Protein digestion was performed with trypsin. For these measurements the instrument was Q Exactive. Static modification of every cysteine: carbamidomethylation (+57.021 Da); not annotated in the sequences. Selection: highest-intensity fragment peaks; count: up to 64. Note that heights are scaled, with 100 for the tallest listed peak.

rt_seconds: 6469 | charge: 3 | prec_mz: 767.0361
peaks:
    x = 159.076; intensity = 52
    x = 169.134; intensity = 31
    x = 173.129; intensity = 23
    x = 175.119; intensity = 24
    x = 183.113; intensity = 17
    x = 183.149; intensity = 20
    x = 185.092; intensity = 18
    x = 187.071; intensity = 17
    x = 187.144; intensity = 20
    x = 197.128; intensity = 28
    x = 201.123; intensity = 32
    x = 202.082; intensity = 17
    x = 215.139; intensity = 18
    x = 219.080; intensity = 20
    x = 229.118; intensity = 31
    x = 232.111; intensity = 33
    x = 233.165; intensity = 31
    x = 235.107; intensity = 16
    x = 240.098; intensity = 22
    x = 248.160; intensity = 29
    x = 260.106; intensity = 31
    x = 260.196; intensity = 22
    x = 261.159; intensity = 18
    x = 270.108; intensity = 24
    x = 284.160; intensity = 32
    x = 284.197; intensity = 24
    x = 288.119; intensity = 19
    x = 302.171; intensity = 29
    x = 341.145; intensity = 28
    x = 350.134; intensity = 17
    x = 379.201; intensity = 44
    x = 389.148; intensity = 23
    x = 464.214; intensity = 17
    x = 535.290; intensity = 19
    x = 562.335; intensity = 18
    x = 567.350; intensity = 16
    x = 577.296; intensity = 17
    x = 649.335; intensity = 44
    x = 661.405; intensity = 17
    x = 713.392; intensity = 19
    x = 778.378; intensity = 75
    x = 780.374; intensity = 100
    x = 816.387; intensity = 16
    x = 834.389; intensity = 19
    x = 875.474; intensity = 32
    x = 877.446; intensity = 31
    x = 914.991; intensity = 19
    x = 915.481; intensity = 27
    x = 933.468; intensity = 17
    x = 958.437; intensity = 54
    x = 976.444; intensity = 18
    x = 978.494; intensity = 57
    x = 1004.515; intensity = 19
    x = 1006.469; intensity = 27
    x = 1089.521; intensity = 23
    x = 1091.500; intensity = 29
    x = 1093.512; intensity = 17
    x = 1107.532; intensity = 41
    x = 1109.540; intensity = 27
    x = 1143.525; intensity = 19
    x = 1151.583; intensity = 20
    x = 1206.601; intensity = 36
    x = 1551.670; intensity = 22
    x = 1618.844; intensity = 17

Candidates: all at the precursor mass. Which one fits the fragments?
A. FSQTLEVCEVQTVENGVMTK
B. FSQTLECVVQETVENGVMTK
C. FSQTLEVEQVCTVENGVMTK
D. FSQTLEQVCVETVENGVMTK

(D)
Tally of matched b and y ions: 10 for A, 11 for B, 10 for C and 13 for D.

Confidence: firm, 99%
Labelled peaks:
mz,ion
778.378,y7
978.494,y9
649.335,y6
379.201,y3
1107.532,y10
1206.601,y11
877.446,y8
248.160,y2
389.148,int(CVE)
1089.521,y10-H2O
535.290,y5
933.468,b8
464.214,b4
577.296,b5
235.107,b2
816.387,b7-H2O